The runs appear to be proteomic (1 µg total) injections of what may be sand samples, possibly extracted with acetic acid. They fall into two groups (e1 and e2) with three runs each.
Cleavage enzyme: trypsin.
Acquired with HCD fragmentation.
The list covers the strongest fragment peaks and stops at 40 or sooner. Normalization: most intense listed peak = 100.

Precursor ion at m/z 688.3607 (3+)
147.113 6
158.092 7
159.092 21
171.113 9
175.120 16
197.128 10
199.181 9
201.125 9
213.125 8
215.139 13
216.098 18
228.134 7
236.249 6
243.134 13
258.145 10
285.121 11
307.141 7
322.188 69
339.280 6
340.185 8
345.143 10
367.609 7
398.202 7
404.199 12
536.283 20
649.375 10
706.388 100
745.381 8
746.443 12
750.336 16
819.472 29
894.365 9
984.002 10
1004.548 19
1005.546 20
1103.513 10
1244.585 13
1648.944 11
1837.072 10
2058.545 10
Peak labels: y1 +R = 175.120; y2 +F = 322.188; y4 +VD = 536.283; y5 +L = 649.375; y6 +G = 706.388; y7 +I = 819.472; y9 +NA = 1004.548; b2 +NT = 216.098; b11 = 1244.585; y1-NH3 = 158.092; b3-H2O = 285.121; b4-H2O = 398.202; internal IG = 171.113; internal SL = 201.125; internal LN = 228.134; internal SQE = 345.143; immonium W = 159.092; y9+i = 1005.546
Plausible peptides:
* NTSLSQEWLNAIGLVDFR [90%]
Modifications: none; Elemental formula: C92H143N25O29; Share of listed intensity explained: 65%; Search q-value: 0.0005; Measured neutral mass: 2062.060 Da; Order not fixed by the main ion series: N1-T2, S3-L9, N10-A11, V15-D16